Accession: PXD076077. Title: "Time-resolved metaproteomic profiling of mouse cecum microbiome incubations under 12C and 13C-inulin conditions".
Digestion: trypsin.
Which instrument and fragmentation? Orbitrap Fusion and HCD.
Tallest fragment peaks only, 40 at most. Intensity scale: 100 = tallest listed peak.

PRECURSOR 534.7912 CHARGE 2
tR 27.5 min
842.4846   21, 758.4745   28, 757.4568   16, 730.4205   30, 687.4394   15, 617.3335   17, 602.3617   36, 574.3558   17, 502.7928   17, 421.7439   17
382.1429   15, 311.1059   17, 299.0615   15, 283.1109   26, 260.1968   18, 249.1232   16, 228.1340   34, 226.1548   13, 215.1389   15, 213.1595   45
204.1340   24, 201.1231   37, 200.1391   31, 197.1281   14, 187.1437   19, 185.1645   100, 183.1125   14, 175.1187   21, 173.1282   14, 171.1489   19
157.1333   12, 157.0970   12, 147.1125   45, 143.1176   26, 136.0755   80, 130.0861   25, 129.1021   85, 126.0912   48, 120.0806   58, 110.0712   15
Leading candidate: M[+15.9949]YAIIVTGGK (0.95)
PTMs: oxidation on M1 | Formula: C48H81N11O14S | Monoisotopic mass: 1067.5685 Da | Precursor mass error: -0.6 ppm | Cleavages seen: 5 of 9 | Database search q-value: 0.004
Fragment ions: 147.1125 [y1 +K], 204.1340 [y2 +G], 574.3558 [y6], 687.4394 [y7 +I], 758.4745 [y8 +A], 311.1059 [b2 +M[+15.9949]Y], 382.1429 [b3 +A], 129.1021 [y1-H2O], 130.0861 [y1-NH3], 283.1109 [a2], 502.7928 [p-CH4SO²⁺], 136.0755 [immonium Y]